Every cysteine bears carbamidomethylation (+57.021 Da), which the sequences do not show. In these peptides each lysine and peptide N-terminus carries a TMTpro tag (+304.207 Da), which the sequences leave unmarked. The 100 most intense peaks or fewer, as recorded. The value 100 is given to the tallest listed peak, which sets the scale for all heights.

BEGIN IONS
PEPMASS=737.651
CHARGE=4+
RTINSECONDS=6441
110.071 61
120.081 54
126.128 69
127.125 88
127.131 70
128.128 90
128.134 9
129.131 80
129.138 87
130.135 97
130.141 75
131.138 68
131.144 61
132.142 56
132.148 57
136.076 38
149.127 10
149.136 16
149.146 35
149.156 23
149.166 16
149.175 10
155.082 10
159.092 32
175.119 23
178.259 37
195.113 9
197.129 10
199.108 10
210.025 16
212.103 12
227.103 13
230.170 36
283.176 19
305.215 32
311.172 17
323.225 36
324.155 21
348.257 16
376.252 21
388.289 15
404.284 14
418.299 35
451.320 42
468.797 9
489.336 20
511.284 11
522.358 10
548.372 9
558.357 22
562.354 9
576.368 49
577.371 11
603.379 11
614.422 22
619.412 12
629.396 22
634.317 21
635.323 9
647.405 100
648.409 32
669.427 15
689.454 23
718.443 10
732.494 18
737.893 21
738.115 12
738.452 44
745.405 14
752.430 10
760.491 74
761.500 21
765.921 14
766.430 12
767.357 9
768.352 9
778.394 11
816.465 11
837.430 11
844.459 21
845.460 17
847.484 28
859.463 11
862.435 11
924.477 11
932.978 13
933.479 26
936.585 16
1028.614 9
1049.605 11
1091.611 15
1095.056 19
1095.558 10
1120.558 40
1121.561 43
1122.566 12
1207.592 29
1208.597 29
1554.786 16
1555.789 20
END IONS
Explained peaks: 647.405 = b4, 130.135 = reporter ion, 128.128 = reporter ion, 127.125 = reporter ion, 129.138 = reporter ion, 129.131 = reporter ion, 130.141 = reporter ion, 760.491 = b5, 127.131 = reporter ion, 126.128 = reporter ion, 131.138 = reporter ion, 110.071 = H immonium, 131.144 = reporter ion, 132.148 = reporter ion, 132.142 = reporter ion, 120.081 = F immonium, 576.368 = b3, 1121.561 = y8 isotope, 1120.558 = y8, 648.409 = b4 isotope, 305.215 = cleaved tag, 159.092 = W immonium, 1207.592 = y9, 1208.597 = y9 isotope, 933.479 = y16 2+ isotope, 175.119 = y1, 629.396 = b4-H2O, 558.357 = b3-H2O, 376.252 = b1, 761.500 = b5 isotope, 324.155 = PPE internal, 1555.789 = y12 isotope, 489.336 = b2, 732.494 = a5, 311.172 = PGGV internal, 1554.786 = y12, 348.257 = a1, 936.585 = b7-H2O, 932.978 = y16 2+, 212.103 = PGG internal, 1122.566 = y8 2nd isotope, 619.412 = a4, 837.430 = y6, 577.371 = b3 isotope, 128.134 = reporter ion, 548.372 = a3
Matches:
  ALSALPPEPGGVPLHSPWTFWLDR, 0.99
Molecular formula: C134[13C]7H208N32[15N]2O35; Matched intensity: 67%; Backbone bonds with an ion: 11 of 23; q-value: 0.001; Measured neutral mass: 2946.575 Da

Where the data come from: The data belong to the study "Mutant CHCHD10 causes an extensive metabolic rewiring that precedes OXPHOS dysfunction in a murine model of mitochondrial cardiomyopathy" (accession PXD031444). Sample: Mus musculus. The sample: material: heart. The peptides come from proteins digested with trypsin. These are HCD spectra acquired on Orbitrap Fusion Lumos.